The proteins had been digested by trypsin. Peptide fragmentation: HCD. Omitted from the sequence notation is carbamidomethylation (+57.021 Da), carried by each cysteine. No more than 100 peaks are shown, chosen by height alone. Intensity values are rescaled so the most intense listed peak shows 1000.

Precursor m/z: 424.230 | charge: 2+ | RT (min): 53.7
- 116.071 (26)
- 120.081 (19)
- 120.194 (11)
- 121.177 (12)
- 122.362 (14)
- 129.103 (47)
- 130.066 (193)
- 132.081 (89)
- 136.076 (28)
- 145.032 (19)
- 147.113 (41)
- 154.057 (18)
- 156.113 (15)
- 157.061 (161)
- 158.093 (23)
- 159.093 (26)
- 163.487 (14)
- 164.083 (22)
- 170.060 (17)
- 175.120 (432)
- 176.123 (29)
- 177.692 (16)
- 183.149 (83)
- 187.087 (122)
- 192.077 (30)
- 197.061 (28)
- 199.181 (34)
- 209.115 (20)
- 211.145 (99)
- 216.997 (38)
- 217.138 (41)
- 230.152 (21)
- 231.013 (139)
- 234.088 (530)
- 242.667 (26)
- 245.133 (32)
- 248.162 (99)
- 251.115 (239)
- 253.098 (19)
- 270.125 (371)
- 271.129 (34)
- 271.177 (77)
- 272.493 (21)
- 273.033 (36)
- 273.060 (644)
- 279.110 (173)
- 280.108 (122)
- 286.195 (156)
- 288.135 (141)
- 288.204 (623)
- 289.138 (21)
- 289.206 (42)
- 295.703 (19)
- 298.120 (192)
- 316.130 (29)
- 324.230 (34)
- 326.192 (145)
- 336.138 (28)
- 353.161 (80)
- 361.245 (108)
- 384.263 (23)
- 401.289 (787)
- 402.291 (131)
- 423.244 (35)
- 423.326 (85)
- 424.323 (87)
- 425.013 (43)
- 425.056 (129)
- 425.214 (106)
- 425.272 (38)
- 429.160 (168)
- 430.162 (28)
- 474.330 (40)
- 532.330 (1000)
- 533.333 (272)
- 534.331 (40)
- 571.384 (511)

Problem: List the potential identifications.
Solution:
1. EWMLIR | 0.95

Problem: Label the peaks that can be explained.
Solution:
y1 +R	175.120
y2 +I	288.204
y3 +L	401.289
y4 +M	532.330
b2 +EW	316.130
y1-NH3	158.093
y2-NH3	271.177
y3-NH3	384.263
b2-H2O	298.120
b3-H2O	429.160
a2	288.135
int(ML-CO)	217.138
int(ML)	245.133
imm W	159.093
y1+i	176.123
a2+i	289.138
y2+i	289.206
y3+i	402.291
b3-H2O+i	430.162
y4+i	533.333
y4+2i	534.331

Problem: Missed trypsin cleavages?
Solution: None were missed.

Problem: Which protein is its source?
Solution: Aryl hydrocarbon receptor nuclear translocator 2 (ARNT2, Q9HBZ2), residues 409 to 414.